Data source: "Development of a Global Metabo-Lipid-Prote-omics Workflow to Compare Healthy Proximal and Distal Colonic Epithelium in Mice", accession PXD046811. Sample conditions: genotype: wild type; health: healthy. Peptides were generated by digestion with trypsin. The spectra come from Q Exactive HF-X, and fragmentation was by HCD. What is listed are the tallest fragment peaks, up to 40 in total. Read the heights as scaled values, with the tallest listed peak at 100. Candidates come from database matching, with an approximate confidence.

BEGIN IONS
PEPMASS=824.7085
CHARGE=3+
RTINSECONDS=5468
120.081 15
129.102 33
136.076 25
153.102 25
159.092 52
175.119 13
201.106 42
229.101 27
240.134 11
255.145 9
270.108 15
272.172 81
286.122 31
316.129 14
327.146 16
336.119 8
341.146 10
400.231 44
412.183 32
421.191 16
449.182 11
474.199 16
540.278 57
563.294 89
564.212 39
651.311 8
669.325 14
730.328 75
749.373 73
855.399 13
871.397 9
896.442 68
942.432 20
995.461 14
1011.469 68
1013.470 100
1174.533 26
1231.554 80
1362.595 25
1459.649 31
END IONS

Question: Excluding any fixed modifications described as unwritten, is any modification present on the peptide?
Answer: No, there is none to report.

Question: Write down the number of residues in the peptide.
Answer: A total of 21 residues.

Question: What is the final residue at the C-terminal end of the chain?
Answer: Arginine, written R.

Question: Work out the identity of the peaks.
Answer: 175.119 (y_1 +R), 272.172 (y_2 +P), 400.231 (y_3 +Q), 563.294 (y_4 +Y), 749.373 (y_5 +W), 896.442 (y_6 +F), 1011.469 (y_7 +D), 1174.533 (y_8 +Y), 1231.554 (y_9 +G), 1362.595 (y_10 +M), 1459.649 (y_11 +P), 730.328 (y_11²⁺), 474.199 (b_4), 871.397 (b_8), 942.432 (b_9 +A), 1013.470 (b_10 +A), 255.145 (y_2-NH3), 327.146 (b_3-H2O), 995.461 (b_10-H2O), 201.106 (int. PM-CO), 229.101 (int. PM), 240.134 (int. AAP), 270.108 (int. PGD), 286.122 (int. PMG), 316.129 (int. WE), 336.119 (int. GYD), 341.146 (int. PGDA), 412.183 (int. PGDAA), 449.182 (int. DFW), 564.212 (int. PMGYD), 120.081 (immonium F), 136.076 (immonium Y), 159.092 (immonium W)

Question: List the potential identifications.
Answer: GTWEKPGDAAPMGYDFWYQPR
How sure: confident